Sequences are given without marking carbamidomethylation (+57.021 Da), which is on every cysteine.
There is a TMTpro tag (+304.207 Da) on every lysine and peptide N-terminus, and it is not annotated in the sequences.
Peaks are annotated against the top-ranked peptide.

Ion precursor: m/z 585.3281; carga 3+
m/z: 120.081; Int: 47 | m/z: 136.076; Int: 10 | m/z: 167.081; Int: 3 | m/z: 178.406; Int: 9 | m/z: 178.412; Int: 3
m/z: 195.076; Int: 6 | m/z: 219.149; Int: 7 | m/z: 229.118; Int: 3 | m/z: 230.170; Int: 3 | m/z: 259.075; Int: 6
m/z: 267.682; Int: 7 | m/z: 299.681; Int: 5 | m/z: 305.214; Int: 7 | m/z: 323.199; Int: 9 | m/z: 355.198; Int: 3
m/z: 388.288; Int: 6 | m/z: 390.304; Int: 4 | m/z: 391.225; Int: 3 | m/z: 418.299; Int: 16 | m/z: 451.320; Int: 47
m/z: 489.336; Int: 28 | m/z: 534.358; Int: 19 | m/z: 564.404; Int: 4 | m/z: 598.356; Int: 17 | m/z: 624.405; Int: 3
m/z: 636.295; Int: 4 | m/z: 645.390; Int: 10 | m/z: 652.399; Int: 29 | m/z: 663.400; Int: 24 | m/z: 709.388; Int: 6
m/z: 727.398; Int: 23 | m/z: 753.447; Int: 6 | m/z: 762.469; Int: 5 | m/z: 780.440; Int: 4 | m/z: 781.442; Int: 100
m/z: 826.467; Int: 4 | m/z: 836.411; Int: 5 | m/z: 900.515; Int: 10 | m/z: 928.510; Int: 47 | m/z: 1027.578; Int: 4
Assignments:
- 451.320: y1+ +K
- 598.356: y2+ +M(ox)
- 299.681: y2++
- 727.398: y3+ +E
- 826.467: y4+ +V
- 418.299: b1+ +I
- 489.336: b2+ +A
- 652.399: b3+ +Y
- 781.442: b4+ +E
- 928.510: b5+ +F
- 1027.578: b6+ +V
- 534.358: y2-CH4SO+
- 267.682: y2-CH4SO++
- 663.400: y3-CH4SO+
- 709.388: y3-H2O+
- 355.198: y3-H2O++
- 762.469: y4-CH4SO+
- 390.304: a1+
- 624.405: a3+
- 753.447: a4+
- 900.515: a5+
- 229.118: internal VE
- 120.081: immonium F
- 136.076: immonium Y
- 305.214: tag ion
Proposed peptide: IAYEFVEM(ox)K
Confidence in the match: 99%
Modifications: oxidation on M8; Formula: C69[13C]14H130N12[15N]4O22S; Error: +0.4 ppm; Matched intensity: 85%; Protein match: Adenosine deaminase (ADA, P00813); Position in protein: 82-90; Taxon: Homo sapiens; Measured neutral mass: 1752.962 Da

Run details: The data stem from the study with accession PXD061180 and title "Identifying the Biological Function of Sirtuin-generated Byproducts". Taxonomy: Homo sapiens. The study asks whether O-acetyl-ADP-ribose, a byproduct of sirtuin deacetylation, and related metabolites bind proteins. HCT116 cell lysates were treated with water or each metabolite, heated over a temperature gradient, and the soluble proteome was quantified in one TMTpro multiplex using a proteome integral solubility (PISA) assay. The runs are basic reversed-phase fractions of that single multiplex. Recorded for this sample: strain: HCT116; material: cell lysate; extract: soluble fraction after 48-58 °C heat gradient; multiplexed treatments: water control, O-acetyl-ADP-ribose, ADP-ribose, nicotinamide, NAD, AMP (1 mM each). The proteins had been digested by trypsin. Spectra were acquired by HCD fragmentation; the instrument was Orbitrap Fusion Lumos.